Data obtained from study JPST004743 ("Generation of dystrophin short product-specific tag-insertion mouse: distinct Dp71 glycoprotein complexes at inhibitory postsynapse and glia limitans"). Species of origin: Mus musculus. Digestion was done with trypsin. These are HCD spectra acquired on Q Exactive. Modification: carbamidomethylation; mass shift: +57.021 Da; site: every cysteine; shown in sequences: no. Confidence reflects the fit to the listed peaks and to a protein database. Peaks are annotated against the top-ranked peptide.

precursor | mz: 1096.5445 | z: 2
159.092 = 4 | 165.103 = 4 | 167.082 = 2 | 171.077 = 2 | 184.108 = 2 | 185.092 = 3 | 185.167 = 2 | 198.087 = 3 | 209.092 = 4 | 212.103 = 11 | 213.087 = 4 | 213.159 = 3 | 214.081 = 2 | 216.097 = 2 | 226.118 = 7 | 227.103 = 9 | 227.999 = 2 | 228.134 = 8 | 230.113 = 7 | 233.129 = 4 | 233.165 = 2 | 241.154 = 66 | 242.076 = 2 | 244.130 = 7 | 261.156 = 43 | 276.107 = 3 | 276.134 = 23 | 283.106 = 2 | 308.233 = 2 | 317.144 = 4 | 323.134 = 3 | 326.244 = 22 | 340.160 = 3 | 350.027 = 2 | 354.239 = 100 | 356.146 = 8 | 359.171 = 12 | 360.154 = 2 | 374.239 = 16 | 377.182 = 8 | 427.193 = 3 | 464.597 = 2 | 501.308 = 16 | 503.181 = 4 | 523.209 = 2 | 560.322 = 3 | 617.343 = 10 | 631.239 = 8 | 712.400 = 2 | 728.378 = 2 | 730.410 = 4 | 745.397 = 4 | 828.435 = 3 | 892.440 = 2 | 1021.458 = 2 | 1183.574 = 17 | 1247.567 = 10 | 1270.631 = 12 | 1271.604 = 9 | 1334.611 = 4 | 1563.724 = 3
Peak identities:
261.16  y2
374.24  y3
560.32  y4
617.34  y5
745.40  y6
892.44  y7
1021.46  y8
1247.57  y10
1334.61  y11
1563.72  y13
241.15  b2
354.24  b3
501.31  b4
730.41  b6
244.13  y2-NH3
728.38  y6-NH3
828.44  y7-CH4SO
1183.57  y10-CH4SO
712.40  b6-H2O
213.16  a2
326.24  a3
167.08  internal-SP-H2O
185.09  internal-SP
198.09  internal-QS-H2O
209.09  internal-PE-H2O
212.10  internal-QT-H2O
216.10  internal-QS
227.10  internal-PE
228.13  internal-IN
230.11  internal-QT
276.13  internal-FQ
317.14  internal-TQS
356.15  internal-PEE
359.17  internal-FQT-H2O
377.18  internal-FQT
503.18  internal-PEEM[Oxidation]
631.24  internal-PEEM[Oxidation]Q
159.09  W immonium
Leading candidate: [Formyl]-VLLFQTQSPEEM[Oxidation]QGWINK
Probability: 0.90
Error: +5.7 ppm; Share of listed intensity explained: 85%; Bond coverage: 14 of 17; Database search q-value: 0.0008; Protein match: PH and SEC7 domain-containing protein 3 (Psd3, Q2PFD7); Protein positions: 864-881; Taxon: Mus musculus; Measured neutral mass: 2191.074 Da; Order not shown by the fragments: V1-L2, P9-E10, N17-K18